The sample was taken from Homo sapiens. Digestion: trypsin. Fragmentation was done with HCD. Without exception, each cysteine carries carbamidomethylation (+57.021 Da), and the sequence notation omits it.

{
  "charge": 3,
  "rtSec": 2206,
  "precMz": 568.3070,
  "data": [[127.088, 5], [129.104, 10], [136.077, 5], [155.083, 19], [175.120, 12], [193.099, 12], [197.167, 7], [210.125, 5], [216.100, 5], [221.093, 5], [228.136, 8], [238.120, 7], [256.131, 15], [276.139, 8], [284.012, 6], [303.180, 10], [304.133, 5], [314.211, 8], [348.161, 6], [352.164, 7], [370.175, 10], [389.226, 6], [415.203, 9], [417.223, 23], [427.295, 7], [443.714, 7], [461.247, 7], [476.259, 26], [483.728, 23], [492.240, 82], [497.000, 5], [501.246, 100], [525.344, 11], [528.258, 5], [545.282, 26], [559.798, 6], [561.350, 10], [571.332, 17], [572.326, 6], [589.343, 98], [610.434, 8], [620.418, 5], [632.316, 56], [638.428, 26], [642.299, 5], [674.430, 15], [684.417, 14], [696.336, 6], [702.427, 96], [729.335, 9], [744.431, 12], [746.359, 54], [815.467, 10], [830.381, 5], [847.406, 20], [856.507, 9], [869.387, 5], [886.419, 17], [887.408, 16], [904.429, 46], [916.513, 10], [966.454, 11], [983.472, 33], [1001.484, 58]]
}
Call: KM[+15.9949]TVILPGTNSQNQR
Certainty: 99%
Alternatives: none close
Mods: oxidation on M2; Elemental formula: C70H123N23O24S; Calculated mass: 1701.8832 Da; Precursor error: +9.4 ppm; Protein match: Tubby-related protein 2 (TULP2, O00295); Position in protein: 404-418; Protein's organism: Homo sapiens; Observed mass: 1701.899 Da; Order not fixed by the main ion series: K1-M2, T3-V4
Matched peaks:
127.088 → int PG-CO
155.083 → int PG
175.120 → y1
216.100 → int TN
238.120 → int PGT-H2O
256.131 → int PGT
276.139 → b2
303.180 → y2
314.211 → int TVI
348.161 → int M[+15.9949]TV
370.175 → int PGTN
415.203 → y7-H2O^2
417.223 → y3
427.295 → int TVIL
443.714 → y8-H2O^2
461.247 → int M[+15.9949]TVI
476.259 → b4
492.240 → y9-H2O^2
501.246 → y9^2
525.344 → b5-CH4SO
528.258 → y4-NH3
545.282 → y4
561.350 → a5
571.332 → b5-H2O
589.343 → b5
632.316 → y5
638.428 → b6-CH4SO
674.430 → a6
684.417 → b6-H2O
702.427 → b6
729.335 → y6-NH3
746.359 → y6
830.381 → y7-NH3
847.406 → y7
856.507 → b8
886.419 → y8-H2O
887.408 → y8-NH3
904.429 → y8
983.472 → y9-H2O
1001.484 → y9